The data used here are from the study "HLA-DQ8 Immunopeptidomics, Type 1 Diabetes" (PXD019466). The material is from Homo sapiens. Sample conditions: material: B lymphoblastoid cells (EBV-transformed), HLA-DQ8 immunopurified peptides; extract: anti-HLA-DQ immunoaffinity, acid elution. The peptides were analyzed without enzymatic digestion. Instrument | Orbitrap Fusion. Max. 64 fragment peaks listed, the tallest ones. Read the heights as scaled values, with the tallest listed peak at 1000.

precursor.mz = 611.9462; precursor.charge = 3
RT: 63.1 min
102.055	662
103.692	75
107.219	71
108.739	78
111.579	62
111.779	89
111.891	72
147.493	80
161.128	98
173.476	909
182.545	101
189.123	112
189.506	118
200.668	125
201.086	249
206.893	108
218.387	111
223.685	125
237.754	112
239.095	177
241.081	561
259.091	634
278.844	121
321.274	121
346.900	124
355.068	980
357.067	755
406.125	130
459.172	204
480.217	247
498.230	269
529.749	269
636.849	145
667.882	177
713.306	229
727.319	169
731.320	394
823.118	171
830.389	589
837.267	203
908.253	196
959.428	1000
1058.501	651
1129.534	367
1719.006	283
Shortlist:
* DGSEDKVVEVAEEEEVA (90%)
Mods: none
Elemental formula: C75H120N18O35
Calculated monoisotopic mass: 1832.8163 Da
Bond coverage: 6 of 16
From protein: Amyloid-beta precursor protein (APP, P05067)
Location: 219-235
Taxon: Homo sapiens
Fragment matches:
102.055	662 [imm(E)]
103.692	75 [?]
107.219	71 [?]
108.739	78 [?]
111.579	62 [?]
111.779	89 [?]
111.891	72 [?]
147.493	80 [?]
161.128	98 [?]
173.476	909 [?]
182.545	101 [?]
189.123	112 [y2]
189.506	118 [?]
200.668	125 [?]
201.086	249 [?]
206.893	108 [?]
218.387	111 [?]
223.685	125 [?]
237.754	112 [?]
239.095	177 [?]
241.081	561 [?]
259.091	634 [?]
278.844	121 [?]
321.274	121 [?]
346.900	124 [?]
355.068	980 [?]
357.067	755 [?]
406.125	130 [?]
459.172	204 [internal AEEE]
480.217	247 [b9++]
498.230	269 [?]
529.749	269 [b10++]
636.849	145 [?]
667.882	177 [?]
713.306	229 [b7-H2O]
727.319	169 [?]
731.320	394 [b7]
823.118	171 [?]
830.389	589 [b8]
837.267	203 [?]
908.253	196 [?]
959.428	1000 [b9]
1058.501	651 [b10]
1129.534	367 [b11]
1719.006	283 [?]